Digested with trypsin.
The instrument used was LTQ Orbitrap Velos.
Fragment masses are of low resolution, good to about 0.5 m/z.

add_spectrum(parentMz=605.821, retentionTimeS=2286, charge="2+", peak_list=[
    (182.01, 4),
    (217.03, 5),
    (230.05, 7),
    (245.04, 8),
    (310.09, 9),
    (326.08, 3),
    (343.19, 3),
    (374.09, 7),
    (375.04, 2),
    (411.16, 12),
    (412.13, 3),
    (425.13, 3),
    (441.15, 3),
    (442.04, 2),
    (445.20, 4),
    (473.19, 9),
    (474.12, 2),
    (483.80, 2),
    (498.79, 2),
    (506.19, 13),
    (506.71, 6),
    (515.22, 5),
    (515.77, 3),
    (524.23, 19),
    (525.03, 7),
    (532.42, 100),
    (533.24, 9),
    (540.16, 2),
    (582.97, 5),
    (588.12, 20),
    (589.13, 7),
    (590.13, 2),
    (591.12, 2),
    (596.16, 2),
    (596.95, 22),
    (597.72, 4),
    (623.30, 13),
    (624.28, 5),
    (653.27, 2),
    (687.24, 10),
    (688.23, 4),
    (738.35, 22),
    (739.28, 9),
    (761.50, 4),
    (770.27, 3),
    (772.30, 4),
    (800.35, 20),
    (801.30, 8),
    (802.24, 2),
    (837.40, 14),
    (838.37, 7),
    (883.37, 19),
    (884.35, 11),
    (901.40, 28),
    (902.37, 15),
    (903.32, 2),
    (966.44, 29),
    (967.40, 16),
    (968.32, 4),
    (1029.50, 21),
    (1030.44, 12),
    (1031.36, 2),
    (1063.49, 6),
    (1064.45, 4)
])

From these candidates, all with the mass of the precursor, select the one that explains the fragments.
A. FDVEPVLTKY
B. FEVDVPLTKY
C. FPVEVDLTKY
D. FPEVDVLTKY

The answer is D. The b and y ion matches total 14 for A, 12 for B, 16 for C and 20 for D.

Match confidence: very high
Assigned peaks: 182.01 is y1, 310.09 is y2, 411.16 is y3, 524.23 is y4, 623.30 is y5, 738.35 is y6, 837.40 is y7, 966.44 is y8, 483.80 is y8^2, 1063.49 is y9, 532.42 is y9^2, 245.04 is b2, 374.09 is b3, 473.19 is b4, 588.12 is b5, 687.24 is b6, 800.35 is b7, 901.40 is b8, 1029.50 is b9, 506.19 is y4-H2O, 883.37 is b8-H2O, 217.03 is a2, 445.20 is a4, 596.95 is p-H2O^2, 375.04 is b3 isotope, 412.13 is y3 isotope, 474.12 is b4 isotope, 589.13 is b5 isotope, 624.28 is y5 isotope, 688.23 is b6 isotope, 739.28 is y6 isotope, 801.30 is b7 isotope, 838.37 is y7 isotope, 884.35 is b8-H2O isotope, 902.37 is b8 isotope, 967.40 is y8 isotope, 1030.44 is b9 isotope, 1064.45 is y9 isotope